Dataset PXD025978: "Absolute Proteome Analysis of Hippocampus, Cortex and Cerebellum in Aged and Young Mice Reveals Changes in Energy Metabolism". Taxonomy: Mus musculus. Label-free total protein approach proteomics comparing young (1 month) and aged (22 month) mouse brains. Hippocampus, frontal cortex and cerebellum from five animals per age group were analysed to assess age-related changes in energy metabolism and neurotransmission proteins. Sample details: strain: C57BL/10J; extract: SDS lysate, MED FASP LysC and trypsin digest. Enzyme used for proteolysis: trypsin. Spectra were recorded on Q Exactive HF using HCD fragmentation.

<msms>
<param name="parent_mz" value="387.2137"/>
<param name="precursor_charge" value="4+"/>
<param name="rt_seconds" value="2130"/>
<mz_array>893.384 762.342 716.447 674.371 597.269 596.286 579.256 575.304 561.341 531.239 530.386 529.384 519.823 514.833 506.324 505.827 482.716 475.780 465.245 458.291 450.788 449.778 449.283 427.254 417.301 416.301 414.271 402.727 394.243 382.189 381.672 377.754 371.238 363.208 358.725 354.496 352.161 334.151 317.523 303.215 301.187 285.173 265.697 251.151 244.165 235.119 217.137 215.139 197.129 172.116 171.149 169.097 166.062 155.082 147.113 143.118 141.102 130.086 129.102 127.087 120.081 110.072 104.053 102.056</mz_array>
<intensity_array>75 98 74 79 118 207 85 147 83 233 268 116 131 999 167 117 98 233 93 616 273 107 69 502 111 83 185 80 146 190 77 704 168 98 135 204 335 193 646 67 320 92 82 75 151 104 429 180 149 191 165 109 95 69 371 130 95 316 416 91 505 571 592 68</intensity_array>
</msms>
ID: MLHVDPHQRLTAK
Confidence: 90%
Formula: C67H112N22O18S
Explained intensity: 43%
Backbone bonds with an ion: 5 of 12
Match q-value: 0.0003
Source protein: Ribosomal protein S6 kinase alpha-1 (Rps6ka1, P18653)
Protein positions: 644-656
Observed mass: 1544.826 Da
Stretches of unproven order: M1-H3, V4-D5, Q8-A12
Ions assigned:
- 317.52: y8+++
- 104.05: imm(M)
- 110.07: imm(H)
- 427.25: y7++
- 217.14: a2
- 129.10: y1-H2O
- 147.11: y1
- 352.16: int(HVD)
- 301.19: y3-H2O
- 130.09: y1-NH3
- 475.78: y8++
- 596.29: b5
- 382.19: b3
- 414.27: y4-H2O
- 371.24: int(RLT)
- 358.73: y6++
- 465.25: int(LHVD)
- 285.17: y7+++
- 716.45: y6